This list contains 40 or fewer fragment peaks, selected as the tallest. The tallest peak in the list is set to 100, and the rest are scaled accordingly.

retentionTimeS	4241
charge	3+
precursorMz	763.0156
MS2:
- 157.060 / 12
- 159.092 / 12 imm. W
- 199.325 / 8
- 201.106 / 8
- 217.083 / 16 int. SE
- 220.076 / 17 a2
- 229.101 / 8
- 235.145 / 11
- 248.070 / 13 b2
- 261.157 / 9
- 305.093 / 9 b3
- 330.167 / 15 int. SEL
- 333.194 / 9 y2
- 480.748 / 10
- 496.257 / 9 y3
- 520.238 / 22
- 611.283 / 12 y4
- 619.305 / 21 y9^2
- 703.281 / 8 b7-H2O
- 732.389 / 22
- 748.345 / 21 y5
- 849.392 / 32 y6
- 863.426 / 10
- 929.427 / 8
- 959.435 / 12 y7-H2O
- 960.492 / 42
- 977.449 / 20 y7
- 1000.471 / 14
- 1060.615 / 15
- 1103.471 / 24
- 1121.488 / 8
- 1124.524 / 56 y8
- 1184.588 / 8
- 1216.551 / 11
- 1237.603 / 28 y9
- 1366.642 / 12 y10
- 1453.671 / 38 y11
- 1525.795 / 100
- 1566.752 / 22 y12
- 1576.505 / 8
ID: C[Carbamidomethyl]SGSSELISELFQTHDYWK, probability 0.99
Modified residues: carbamidomethylation on C1; Calculated mass: 2286.0263 Da; Error: -0.6 ppm; Matched intensity: 52%; Cleavages seen: 13 of 18; Protein: DUF2156 domain-containing protein (FUT82_09750, A0A0B7GVK1); Observed mass: 2286.025 Da; Residues the ladder does not order: C1-S2, S4-L7, W18-K19

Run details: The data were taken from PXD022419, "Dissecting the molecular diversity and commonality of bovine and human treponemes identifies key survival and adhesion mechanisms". Conditions of this sample: organism: Treponema phagedenis; material: cell pellet. Digested with trypsin. Mass spectrometer: Q Exactive.